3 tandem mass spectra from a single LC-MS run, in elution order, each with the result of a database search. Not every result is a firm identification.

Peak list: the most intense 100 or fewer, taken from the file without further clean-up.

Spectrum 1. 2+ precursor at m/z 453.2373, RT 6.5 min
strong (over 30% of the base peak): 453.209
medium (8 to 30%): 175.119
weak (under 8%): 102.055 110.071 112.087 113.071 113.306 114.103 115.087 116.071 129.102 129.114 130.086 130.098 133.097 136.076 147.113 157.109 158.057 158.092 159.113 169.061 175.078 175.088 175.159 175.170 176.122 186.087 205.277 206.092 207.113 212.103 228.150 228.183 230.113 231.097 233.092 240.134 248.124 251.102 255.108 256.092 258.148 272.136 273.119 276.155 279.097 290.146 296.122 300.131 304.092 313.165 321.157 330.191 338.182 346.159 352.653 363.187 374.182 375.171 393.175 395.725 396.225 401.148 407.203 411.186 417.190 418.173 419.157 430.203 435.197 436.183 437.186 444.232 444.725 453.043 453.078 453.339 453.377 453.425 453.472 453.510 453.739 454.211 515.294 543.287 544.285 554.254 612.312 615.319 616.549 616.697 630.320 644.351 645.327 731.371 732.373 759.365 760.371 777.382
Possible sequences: {"DRGTLSEK": 0.80}
Ion assignments: 102.055 -> E immonium; 112.087 -> R-NH3 immonium; 129.102 -> y1-H2O; 129.114 -> R immonium; 130.086 -> y1-NH3; 147.113 -> y1; 255.108 -> b2-NH3; 258.148 -> y2-H2O; 272.136 -> b2; 276.155 -> y2; 346.159 -> y3-NH3; 363.187 -> y3; 395.725 -> y7++; 396.225 -> y7++ M+1; 430.203 -> b4; 444.232 -> precursor-H2O++; 444.725 -> precursor-NH3++; 515.294 -> a5; 543.287 -> b5; 612.312 -> b6-H2O; 630.320 -> b6; 731.371 -> a7; 732.373 -> a7 M+1; 759.365 -> b7; 760.371 -> b7 M+1

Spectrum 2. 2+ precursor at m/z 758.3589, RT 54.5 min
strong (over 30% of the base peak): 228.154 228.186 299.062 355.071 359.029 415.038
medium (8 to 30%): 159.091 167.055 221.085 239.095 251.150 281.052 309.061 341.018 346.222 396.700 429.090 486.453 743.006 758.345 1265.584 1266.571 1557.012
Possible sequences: no confident match

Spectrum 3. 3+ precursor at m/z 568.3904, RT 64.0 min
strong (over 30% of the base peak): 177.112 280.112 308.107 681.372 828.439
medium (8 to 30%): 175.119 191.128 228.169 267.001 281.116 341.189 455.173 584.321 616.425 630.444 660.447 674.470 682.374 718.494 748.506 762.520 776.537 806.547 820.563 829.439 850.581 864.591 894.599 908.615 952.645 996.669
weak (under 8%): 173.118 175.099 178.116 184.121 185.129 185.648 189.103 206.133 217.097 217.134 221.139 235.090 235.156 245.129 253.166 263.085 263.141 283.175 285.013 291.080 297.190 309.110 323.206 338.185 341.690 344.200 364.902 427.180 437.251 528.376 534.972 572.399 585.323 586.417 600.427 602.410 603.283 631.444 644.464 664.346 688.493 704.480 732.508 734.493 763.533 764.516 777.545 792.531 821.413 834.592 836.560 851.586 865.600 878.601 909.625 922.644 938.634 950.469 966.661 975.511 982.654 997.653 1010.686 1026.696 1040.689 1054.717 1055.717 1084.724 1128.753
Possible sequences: unknown

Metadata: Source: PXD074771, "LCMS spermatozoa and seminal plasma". Sample organism: Equus caballus. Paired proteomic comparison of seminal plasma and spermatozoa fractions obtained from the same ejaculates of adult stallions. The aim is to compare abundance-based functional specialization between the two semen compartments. Conditions of this sample: material: spermatozoa (semen pellet). Enzyme: trypsin. Run on Q Exactive HF, fragmented with HCD.